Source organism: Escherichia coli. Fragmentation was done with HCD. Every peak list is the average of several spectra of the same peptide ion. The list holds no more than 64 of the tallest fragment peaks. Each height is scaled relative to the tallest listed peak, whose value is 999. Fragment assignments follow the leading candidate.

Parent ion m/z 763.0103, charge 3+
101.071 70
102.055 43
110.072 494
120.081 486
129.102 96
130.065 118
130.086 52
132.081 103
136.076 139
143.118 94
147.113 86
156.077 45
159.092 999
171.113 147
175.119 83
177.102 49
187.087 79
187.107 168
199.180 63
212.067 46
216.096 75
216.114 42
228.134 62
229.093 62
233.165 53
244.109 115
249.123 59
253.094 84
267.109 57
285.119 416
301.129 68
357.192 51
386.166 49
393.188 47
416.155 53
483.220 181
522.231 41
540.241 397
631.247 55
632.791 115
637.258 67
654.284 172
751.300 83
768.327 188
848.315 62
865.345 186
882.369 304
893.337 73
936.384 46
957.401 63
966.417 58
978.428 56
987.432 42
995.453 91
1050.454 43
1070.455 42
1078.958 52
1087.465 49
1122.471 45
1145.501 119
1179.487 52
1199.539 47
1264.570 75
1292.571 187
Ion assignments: 101.071 is imm Q | 102.055 is imm E | 110.072 is imm H | 120.081 is imm F | 136.076 is imm Y | 143.118 is a2 | 159.092 is imm W | 171.113 is b2 | 216.096 is internal SQ | 216.114 is internal GW-CO | 228.134 is internal IN | 229.093 is internal NN | 244.109 is internal GW | 253.094 is internal HD | 267.109 is y2-H2O | 285.119 is y2 | 301.129 is internal YH | 357.192 is b3 | 386.166 is y3 | 393.188 is internal GPTH | 416.155 is internal YHD | 483.220 is y4 | 522.231 is y5-H2O | 540.241 is y5 | 637.258 is y6-NH3 | 654.284 is y6 | 751.300 is y7-NH3 | 768.327 is y7 | 865.345 is y8-NH3 | 882.369 is y8 | 957.401 is y17-NH3++ | 978.428 is y9-NH3 | 987.432 is b8 | 995.453 is y9 | 1050.454 is y18-NH3++ | 1078.958 is y19-NH3++ | 1087.465 is y19++ | 1145.501 is b10 | 1199.539 is y11 | 1264.570 is a11 | 1292.571 is b11
Assignment: LGWSQYHDTGFINNNGPTHE
Assignment confidence: almost certain
Modifications: none; Chemical formula: C101H139N29O33; Intensity explained: 79%; Cleavages seen: 14 of 19; Species: Escherichia coli; Stretches of unproven order: S4-D8, H19-E20